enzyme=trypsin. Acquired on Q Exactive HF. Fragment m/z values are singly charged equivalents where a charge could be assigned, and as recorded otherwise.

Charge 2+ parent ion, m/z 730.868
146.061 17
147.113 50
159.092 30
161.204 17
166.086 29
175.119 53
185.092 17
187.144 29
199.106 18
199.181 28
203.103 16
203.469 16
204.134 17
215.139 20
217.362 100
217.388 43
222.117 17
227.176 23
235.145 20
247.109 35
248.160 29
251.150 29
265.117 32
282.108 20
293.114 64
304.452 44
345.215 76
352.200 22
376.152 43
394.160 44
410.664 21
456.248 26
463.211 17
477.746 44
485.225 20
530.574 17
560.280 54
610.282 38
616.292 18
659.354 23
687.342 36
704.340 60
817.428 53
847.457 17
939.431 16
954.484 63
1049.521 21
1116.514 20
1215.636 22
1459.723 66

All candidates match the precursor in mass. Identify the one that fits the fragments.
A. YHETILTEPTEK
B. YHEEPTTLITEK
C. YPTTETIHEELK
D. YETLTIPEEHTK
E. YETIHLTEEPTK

Answer: E

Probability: 99%
Fragment annotation:
y1 147.11
y2 248.16
a2 265.12
b2 293.11
y3 345.22
int. TIH 352.20
b3-H2O 376.15
b3 394.16
y4-H2O 456.25
y8(2+) 477.75
y6 704.34
y7 817.43
y8 954.48
b9 1116.51